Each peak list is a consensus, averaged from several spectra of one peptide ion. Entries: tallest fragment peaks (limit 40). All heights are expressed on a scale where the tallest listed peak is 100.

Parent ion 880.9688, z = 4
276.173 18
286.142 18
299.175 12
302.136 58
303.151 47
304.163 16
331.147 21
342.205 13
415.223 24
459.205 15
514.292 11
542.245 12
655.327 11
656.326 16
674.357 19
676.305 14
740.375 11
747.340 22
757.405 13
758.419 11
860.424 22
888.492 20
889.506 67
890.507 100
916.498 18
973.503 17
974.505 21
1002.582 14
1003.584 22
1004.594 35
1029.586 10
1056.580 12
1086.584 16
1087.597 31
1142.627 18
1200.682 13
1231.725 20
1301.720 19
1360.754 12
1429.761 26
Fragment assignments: 302.136 [b3], 415.223 [b4], 674.357 [y5], 916.498 [y7], 1056.580 [y18²⁺], 514.292 [b5], 1029.586 [y8]
Possible sequences:
1) TEALVAQIQQIDVTVTHTETEALLLEHNYIK	very likely
Monoisotopic mass: 3519.8461 Da
Explained intensity: 17%
Source protein: UvrABC system protein C (uvrC, P0A8G0)
Taxon: Escherichia coli

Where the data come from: The sample analysed here came from Escherichia coli. Fragmentation | HCD.